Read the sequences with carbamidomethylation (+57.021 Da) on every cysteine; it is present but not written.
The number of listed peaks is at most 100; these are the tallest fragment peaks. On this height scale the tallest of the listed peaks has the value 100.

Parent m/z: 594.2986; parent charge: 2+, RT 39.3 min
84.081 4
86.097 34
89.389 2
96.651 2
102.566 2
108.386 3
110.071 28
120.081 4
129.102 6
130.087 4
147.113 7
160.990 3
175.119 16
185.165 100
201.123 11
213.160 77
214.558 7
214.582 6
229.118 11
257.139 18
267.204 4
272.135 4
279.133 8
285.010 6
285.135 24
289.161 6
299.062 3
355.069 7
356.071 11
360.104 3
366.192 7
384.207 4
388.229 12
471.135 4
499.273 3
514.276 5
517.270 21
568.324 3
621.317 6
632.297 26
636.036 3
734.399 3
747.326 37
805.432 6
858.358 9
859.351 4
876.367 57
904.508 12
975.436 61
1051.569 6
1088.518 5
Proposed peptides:
#1 VLVEDDEVNR | secure
Modified residues: none
Calculated monoisotopic mass: 1186.5830 Da
Mass error: -0.3 ppm
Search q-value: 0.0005
Residues whose order the peaks leave open: none
Annotation: imm L/I (86.097), y1 (175.119), a2 (185.165), internal VE-CO (201.123), b2 (213.160), internal VE (229.118), y2-NH3 (272.135), y2 (289.161), internal EDD (360.104), y3 (388.229), y4 (517.270), y5 (632.297), y6 (747.326), y7-H2O (858.358), y7 (876.367), y8 (975.436), y9 (1088.518)

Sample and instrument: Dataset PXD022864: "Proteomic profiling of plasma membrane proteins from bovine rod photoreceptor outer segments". The study covers Bos taurus and Mus musculus. Recorded for this sample: material: retina serial section; section number: 1. Proteolysis: trypsin. Instrument = Q Exactive HF; fragmentation = HCD.